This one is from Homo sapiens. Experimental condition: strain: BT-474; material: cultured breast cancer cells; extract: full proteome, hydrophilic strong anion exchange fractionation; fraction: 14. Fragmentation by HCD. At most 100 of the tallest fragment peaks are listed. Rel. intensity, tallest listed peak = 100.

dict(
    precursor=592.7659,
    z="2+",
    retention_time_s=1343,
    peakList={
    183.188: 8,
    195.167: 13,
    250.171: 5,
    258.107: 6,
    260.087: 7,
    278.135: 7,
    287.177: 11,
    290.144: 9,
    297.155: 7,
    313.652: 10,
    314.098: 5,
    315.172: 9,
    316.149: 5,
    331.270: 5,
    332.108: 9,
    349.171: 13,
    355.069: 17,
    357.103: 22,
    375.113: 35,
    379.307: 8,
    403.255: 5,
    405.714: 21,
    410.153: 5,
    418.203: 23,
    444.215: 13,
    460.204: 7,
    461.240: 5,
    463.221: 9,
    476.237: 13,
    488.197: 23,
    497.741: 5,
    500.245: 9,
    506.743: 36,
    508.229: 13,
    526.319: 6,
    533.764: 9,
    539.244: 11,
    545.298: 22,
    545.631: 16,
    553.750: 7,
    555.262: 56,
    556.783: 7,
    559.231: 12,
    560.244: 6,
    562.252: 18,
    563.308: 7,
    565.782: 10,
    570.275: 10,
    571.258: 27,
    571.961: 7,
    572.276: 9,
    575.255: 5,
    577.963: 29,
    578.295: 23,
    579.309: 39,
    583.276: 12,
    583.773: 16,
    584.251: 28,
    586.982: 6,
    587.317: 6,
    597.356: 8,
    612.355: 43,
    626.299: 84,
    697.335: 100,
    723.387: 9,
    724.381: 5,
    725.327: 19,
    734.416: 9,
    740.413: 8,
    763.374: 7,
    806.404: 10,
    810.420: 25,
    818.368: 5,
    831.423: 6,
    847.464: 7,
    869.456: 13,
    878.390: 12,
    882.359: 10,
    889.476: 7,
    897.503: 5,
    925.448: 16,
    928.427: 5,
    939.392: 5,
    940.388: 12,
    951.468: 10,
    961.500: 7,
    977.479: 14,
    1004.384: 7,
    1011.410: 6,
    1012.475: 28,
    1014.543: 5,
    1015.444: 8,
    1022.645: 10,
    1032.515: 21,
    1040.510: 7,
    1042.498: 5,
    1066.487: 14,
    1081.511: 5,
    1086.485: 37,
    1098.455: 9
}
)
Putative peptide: [Carbamyl]-ESDLAAHQDR (0.99)
Modifications: carbamylation on the N-terminus
Intensity explained: 40%
Precursor neutral mass: 1183.517 Da
Explained peaks: 260.087 b2, 290.144 y2, 313.652 y5++, 316.149 SDL internal, 349.171 y6++, 357.103 b3-H2O, 375.113 b3, 405.714 y7++, 418.203 y3, 460.204 a4, 463.221 y8++, 488.197 b4, 497.741 y9-H2O++, 506.743 y9++, 555.262 y4, 559.231 b5, 584.251 parent-NH3++, 626.299 y5, 697.335 y6, 810.420 y7, 925.448 y8, 1012.475 y9